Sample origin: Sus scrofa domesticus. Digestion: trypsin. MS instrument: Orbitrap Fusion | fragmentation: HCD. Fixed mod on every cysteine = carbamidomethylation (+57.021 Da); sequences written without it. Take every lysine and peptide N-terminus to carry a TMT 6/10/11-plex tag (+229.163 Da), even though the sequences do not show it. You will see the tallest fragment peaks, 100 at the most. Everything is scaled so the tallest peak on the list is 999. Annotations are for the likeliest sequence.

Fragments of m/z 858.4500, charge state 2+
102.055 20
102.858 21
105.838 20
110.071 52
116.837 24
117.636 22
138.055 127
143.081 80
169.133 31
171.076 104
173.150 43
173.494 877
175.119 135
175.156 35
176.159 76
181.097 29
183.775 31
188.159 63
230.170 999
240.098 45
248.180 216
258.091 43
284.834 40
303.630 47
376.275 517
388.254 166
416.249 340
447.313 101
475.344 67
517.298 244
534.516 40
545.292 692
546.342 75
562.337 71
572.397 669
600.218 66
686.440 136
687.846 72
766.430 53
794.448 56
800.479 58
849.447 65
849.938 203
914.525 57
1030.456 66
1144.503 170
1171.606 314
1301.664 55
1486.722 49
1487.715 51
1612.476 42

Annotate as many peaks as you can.
- 376.275: y1 +K
- 475.344: y2 +V
- 572.397: y3 +P
- 686.440: y4 +N
- 800.479: y5 +N
- 914.525: y6 +N
- 1171.606: y8 +PC
- 416.249: b1 +W
- 545.292: b2 +E
- 1030.456: b6
- 1144.503: b7 +N
- 388.254: a1
- 517.298: a2
- 849.447: prec-H2O^2
- 849.938: prec-NH3^2
- 258.091: internal PC
- 600.218: internal PCNNN
- 102.055: imm(E)
- 230.170: tag ion

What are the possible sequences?
1. WEPCNNNPVK (99%)

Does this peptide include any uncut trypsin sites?
No, none.

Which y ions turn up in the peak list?
y1, y2, y3, y4, y5, y6 and y8.